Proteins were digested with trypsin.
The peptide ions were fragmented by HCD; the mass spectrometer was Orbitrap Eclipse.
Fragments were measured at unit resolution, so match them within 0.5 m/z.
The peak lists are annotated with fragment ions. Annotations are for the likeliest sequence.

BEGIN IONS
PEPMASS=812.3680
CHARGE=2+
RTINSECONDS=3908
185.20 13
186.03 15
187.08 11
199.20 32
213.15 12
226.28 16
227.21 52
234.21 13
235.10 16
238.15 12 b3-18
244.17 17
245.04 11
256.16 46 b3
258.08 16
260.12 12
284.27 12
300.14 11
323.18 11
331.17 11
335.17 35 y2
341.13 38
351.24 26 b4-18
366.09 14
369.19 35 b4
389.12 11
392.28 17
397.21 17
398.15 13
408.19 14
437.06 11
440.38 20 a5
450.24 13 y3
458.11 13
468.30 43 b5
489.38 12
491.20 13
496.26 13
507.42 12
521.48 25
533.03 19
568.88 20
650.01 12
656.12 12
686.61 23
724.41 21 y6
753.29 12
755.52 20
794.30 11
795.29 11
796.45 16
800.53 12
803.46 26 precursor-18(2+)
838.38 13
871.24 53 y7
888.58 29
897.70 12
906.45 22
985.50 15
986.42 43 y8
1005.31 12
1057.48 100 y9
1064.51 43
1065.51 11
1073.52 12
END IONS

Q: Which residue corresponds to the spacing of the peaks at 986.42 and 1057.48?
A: The residue matching the gap of 71.06 is alanine (A), residue mass 71.04.

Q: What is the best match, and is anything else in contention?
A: PASLVVADFGC(+57.02)GDC(+57.02)R (confident, 99%)

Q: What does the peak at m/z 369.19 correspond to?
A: The peak at m/z 369.19 belongs to b4, i.e. the first 4 residues (PASL), charge 1+.